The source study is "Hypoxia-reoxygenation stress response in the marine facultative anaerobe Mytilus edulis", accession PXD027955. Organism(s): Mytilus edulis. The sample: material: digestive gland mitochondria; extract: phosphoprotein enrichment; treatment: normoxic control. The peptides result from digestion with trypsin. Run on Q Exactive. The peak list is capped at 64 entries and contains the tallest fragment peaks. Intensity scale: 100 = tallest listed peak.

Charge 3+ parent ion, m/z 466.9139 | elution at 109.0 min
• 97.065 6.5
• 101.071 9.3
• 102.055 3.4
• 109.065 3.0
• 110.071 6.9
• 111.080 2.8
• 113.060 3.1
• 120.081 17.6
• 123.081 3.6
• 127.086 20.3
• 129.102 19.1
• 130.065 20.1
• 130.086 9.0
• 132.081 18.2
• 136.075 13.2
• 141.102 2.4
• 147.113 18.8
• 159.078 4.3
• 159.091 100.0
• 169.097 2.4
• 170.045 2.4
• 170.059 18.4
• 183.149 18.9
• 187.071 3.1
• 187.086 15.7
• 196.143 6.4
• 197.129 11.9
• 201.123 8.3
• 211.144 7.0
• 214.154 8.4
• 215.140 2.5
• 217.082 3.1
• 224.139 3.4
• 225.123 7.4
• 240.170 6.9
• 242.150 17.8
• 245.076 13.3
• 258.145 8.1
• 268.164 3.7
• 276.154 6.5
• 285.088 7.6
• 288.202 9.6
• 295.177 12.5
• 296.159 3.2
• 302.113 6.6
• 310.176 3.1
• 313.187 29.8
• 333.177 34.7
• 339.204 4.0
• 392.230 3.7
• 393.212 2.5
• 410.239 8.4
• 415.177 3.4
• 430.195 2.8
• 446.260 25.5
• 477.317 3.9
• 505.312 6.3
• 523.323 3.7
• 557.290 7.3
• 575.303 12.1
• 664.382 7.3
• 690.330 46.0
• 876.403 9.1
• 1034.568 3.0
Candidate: QLAPIWDELGEK (high)
Error: +0.6 ppm
Bond coverage: 10 of 11
Protein match: Protein disulfide-isomerase (MEDL_49254, A0A8S3TYR7)
Location: 398-409
Order not shown by the fragments: Q1-L2
Fragment ions: 101.071 a1, 102.055 imm. E, 129.102 y1-H2O, 130.086 y1-NH3, 141.102 internal-AP-CO, 147.113 y1, 159.091 imm. W, 169.097 internal-AP, 183.149 internal-PI-CO, 187.071 internal-GE, 211.144 internal-PI, 214.154 a2, 217.082 internal-DE-CO, 224.139 b2-H2O, 225.123 b2-NH3, 242.150 b2, 245.076 internal-DE, 258.145 y2-H2O, 276.154 y2, 295.177 b3-H2O, 296.159 b3-NH3, 302.113 internal-WD, 313.187 b3, 333.177 y3, 392.230 b4-H2O, 393.212 b4-NH3, 410.239 b4, 430.195 y7-NH3++, 446.260 y4, 505.312 b5-H2O, 523.323 b5, 557.290 y5-H2O, 575.303 y5, 690.330 y6, 876.403 y7